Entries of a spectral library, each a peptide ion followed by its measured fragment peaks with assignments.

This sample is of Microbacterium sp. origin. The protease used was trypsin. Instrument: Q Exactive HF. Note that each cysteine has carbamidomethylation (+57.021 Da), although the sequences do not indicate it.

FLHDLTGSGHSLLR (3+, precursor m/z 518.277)
110.072 Th, 10000 <imm H>
112.087 Th, 246 <imm R-NH3>
115.087 Th, 629
116.071 Th, 143
120.081 Th, 6416 <imm F>
127.086 Th, 309
129.103 Th, 550
138.066 Th, 417
143.081 Th, 332
147.113 Th, 489
155.081 Th, 278
156.077 Th, 295
157.134 Th, 314
158.092 Th, 586 <y1-NH3>
159.113 Th, 343
166.061 Th, 935
167.094 Th, 128
175.119 Th, 3704 <y1>
176.083 Th, 535
177.102 Th, 299
181.109 Th, 522
183.149 Th, 248
185.092 Th, 274
185.128 Th, 345
185.165 Th, 252
187.108 Th, 430
195.088 Th, 142
201.123 Th, 1544
204.078 Th, 389
205.097 Th, 989
209.103 Th, 562
213.087 Th, 144
215.139 Th, 593
221.103 Th, 2456
225.099 Th, 129
227.175 Th, 269
229.118 Th, 602
233.165 Th, 1875 <a2>
234.122 Th, 220
237.097 Th, 159
239.114 Th, 549
249.098 Th, 4705
249.128 Th, 157
250.079 Th, 499
251.150 Th, 598
253.093 Th, 2546
261.158 Th, 442 <b2>
267.109 Th, 4058
271.176 Th, 435 <y2-NH3>
276.133 Th, 158
288.203 Th, 538 <y2>
292.138 Th, 157
296.162 Th, 135
298.212 Th, 393
313.195 Th, 149 <y5++>
320.135 Th, 2201
326.172 Th, 143
332.192 Th, 1054
338.145 Th, 2184
342.210 Th, 312
348.166 Th, 488
359.239 Th, 695
366.177 Th, 482 <internal LHD>
369.222 Th, 237
380.207 Th, 256 <b3-H2O>
398.218 Th, 642 <b3>
401.288 Th, 648 <y3>
405.225 Th, 826
411.298 Th, 257
414.229 Th, 132
433.220 Th, 828
451.228 Th, 254
453.797 Th, 307
464.254 Th, 291 <y9++>
467.230 Th, 130
470.271 Th, 142
472.325 Th, 1583
488.319 Th, 2651 <y4>
513.244 Th, 371 <b4>
565.307 Th, 278
585.408 Th, 2703
595.279 Th, 153
596.285 Th, 324
625.380 Th, 343 <y5>
650.288 Th, 242
652.343 Th, 335
668.299 Th, 384
682.397 Th, 431 <y6>
698.492 Th, 3328
703.340 Th, 279
709.370 Th, 311 <b6-H2O>
710.373 Th, 420
723.379 Th, 145
769.533 Th, 5518
794.417 Th, 332
826.456 Th, 1089 <y8>
927.503 Th, 1052 <y9>
928.493 Th, 626
1040.582 Th, 564 <y10>
1155.617 Th, 386 <y11>
Certainty: 99%